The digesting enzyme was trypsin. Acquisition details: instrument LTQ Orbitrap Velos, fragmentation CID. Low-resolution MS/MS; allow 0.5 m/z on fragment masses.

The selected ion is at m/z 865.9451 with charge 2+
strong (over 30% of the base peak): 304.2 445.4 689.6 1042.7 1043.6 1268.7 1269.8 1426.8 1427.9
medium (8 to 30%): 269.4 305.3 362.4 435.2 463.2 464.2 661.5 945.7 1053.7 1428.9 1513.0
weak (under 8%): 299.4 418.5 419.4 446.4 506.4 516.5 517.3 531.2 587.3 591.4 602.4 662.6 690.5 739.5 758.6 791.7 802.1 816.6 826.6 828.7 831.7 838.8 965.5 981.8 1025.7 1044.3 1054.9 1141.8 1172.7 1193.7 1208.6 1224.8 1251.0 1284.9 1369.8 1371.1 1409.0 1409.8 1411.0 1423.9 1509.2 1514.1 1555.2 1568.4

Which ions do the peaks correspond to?
y2 = 304.2 | b1 = 362.4 | y3 = 419.4 | b2 = 463.2 | b2 isotope = 464.2 | y5 = 591.4 | a4 = 661.5 | b4 = 689.6 | b4 isotope = 690.5 | a5 = 758.6 | y9 = 945.7 | y10 = 1042.7 | y10 isotope = 1043.6 | b8 = 1053.7 | b8 isotope = 1054.9 | b10-H2O = 1193.7 | y12 = 1268.7 | y12 isotope = 1269.8 | a11 = 1284.9 | y13 = 1369.8 | b12 = 1427.9 | b12 isotope = 1428.9

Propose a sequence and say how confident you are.
(+304.21)-GTPEPGPLSATDER (almost certain)